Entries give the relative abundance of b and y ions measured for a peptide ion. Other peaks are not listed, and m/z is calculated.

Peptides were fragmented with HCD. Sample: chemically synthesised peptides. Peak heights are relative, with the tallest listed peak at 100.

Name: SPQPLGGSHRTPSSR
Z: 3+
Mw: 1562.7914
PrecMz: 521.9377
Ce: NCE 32
moz: [175.119,185.092,313.151,492.752,521.263,547.283,577.805,626.331,690.361]
rel: [2.0,6.0,3.0,2.0,14.0,1.0,7.0,100.0,14.0]
label: ["y1","b2","b3","y9(2+)","y10(2+)","y5","y11(2+)","y12(2+)","y13(2+)"]

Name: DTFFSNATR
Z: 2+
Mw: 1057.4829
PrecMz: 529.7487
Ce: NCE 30
moz: [175.119,217.082,276.167,347.204,348.177,364.150,421.711,461.247,548.279,695.347,842.416]
rel: [6.0,19.0,4.0,6.0,3.0,9.0,7.0,19.0,95.0,100.0,51.0]
label: ["y1","b2","y2","y3","y6(2+)","b3","y7(2+)","y4","y5","y6","y7"]

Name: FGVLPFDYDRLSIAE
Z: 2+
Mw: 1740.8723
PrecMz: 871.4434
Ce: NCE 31
moz: [148.060,205.097,219.098,304.166,417.250,663.322,688.399,719.864,803.426,966.489,1081.516,1228.584,1325.637,1438.721]
rel: [3.0,24.0,6.0,74.0,6.0,27.0,8.0,9.0,8.0,17.0,14.0,11.0,100.0,5.0]
label: ["y1","b2","y2","b3","b4","y11(2+)","y6","y12(2+)","y7","y8","y9","y10","y11","y12"]

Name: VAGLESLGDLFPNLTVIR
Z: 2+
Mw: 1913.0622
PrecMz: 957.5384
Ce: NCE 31
moz: [171.113,175.119,228.134,288.203,341.218,387.271,470.261,488.319,557.293,601.403,670.377,715.446,812.499,842.425,955.509,959.567,1072.651,1187.678,1244.700,1357.784,1444.816,1573.858]
rel: [25.0,20.0,41.0,8.0,11.0,5.0,7.0,13.0,4.0,3.0,3.0,4.0,95.0,4.0,3.0,50.0,43.0,25.0,100.0,29.0,36.0,16.0]
label: ["b2","y1","b3","y2","b4","y3","b5","y4","b6","y5","b7","y6","y7","b9","b10","y8","y9","y10","y11","y12","y13","y14"]

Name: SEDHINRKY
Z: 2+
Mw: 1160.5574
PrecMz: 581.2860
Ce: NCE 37
moz: [182.081,217.082,310.176,332.109,415.735,426.702,466.277,469.168,473.249,490.749,537.770,580.320,582.252,693.404,830.463,852.396,945.490]
rel: [12.0,25.0,12.0,6.0,72.0,2.0,10.0,40.0,26.0,23.0,4.0,85.0,12.0,100.0,38.0,4.0,27.0]
label: ["y1","b2","y2","b3","y6(2+)","b7(2+)","y3","b4","y7(2+)","b8(2+)","y8(2+)","y4","b5","y5","y6","b7","y7"]

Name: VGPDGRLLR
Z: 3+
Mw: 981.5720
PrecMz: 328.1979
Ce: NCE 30
moz: [157.097,175.119,288.203,307.708,365.222,401.287,413.748,442.259]
rel: [6.0,18.0,3.0,84.0,27.0,6.0,26.0,100.0]
label: ["b2","y1","y2","y5(2+)","y6(2+)","y3","y7(2+)","y8(2+)"]